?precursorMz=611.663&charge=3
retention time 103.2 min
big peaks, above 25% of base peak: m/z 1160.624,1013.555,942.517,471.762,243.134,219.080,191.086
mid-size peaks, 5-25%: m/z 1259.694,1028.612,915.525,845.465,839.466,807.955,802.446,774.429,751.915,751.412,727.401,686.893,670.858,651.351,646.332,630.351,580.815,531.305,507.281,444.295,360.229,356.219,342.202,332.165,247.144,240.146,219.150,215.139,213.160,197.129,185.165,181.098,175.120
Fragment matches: 175.120: y1, 531.305: y4, 646.332: y5, 774.429: y6, 845.465: y7, 942.517: y8, 471.762: y8^2, 1013.555: y9, 507.281: y9^2, 1160.624: y10, 580.815: y10^2, 1259.694: y11, 630.351: y11^2, 686.893: y12^2, 751.412: y13^2, 807.955: y14^2, 219.080: b2, 332.165: b3, 191.086: a2, 185.165: int LV-CO, 213.160: int LV, 215.139: int LE-CO, 219.150: int VF-CO, 243.134: int LE, 247.144: int VF, 342.202: int ELV, 356.219: int LEL, 360.229: int LVF, 751.915: y13^2 13C
Suggested sequence: SMLELVFAPAKDWIGR [99%]
Mods: none
Formula: C85H133N21O22S
Calculated monoisotopic mass: 1831.9655 Da
Bond coverage: 12 of 15
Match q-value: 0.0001
Protein match: Phytoene dehydrogenase (PDS, Q6J213)
Location: 415-430
Neutral mass: 1831.967 Da
Residues whose order the peaks leave open: S1-M2, W13-G15

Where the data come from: Biological source: Chlamydomonas reinhardtii. Digestion: trypsin. Instrument = Orbitrap Exploris 480.